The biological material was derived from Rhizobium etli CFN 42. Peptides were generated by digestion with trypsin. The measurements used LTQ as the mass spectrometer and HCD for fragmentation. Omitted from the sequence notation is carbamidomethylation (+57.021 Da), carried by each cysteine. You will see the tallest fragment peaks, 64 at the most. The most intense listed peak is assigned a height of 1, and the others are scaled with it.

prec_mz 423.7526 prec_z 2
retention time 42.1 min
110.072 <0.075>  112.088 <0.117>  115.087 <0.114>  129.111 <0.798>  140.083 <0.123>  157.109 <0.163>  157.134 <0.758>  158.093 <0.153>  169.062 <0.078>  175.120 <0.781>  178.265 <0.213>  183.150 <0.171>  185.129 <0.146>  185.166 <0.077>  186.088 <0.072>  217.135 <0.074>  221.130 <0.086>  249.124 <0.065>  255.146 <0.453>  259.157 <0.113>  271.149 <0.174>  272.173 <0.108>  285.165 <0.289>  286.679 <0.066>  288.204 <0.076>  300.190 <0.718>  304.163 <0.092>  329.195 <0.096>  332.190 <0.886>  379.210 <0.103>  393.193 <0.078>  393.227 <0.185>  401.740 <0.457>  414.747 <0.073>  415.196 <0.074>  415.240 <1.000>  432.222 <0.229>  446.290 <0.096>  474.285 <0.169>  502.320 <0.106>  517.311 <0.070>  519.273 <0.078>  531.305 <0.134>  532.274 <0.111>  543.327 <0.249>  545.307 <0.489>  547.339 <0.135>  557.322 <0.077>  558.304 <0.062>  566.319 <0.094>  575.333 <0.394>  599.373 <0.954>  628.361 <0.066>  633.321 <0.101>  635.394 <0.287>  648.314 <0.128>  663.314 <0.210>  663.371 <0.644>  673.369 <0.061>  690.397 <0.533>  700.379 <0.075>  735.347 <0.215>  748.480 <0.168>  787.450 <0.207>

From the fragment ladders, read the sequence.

In neutral form, the 2+ precursor at m/z 423.7526 has a mass of 845.491 Da.

Reading the y ions from the C-terminus, with water plus a proton (19.018) as the start:
y1 175.120: +156.102 = R
y2 272.173: +97.053 = P
y(n) 543.327: +271.154 = a gap (residues unknown)
y(n) 690.397: +147.070 = F
Spacing between the final y ion and MH+: 156.10 = R

For the b series, read from the N-terminus and start from a proton (1.007):
b(n) 474.285: +473.278 = a gap (residues unknown)
b(n) 575.333: +101.048 = T
From the last b ion to the whole peptide (MH+, less water): 253.15 = a gap that could be P + R

The complement of y 543.327 lies 170.11 from b 474.285: a gap that could be A + V, or G + L/I

That gives RF[170.11 Da]TPR; these steps do not settle the rest.

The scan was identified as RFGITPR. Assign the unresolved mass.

- GI: calculated 170.106, observed 170.11
Whole peptide: calculated 845.487 Da, measured 845.491.

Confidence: very high
Peak labels: 175.120: y(1), 272.173: y(2), 543.327: y(5), 690.397: y(6), 474.285: b(4), 575.333: b(5), 157.109: y(1)-H2O, 158.093: y(1)-NH3, 255.146: y(2)-NH3, 673.369: y(6)-NH3, 557.322: b(5)-H2O, 558.304: b(5)-NH3, 446.290: a(4), 547.339: a(5), 414.747: precursor-H2O 2+, 415.240: precursor-NH3 2+, 112.088: Imm-R-NH3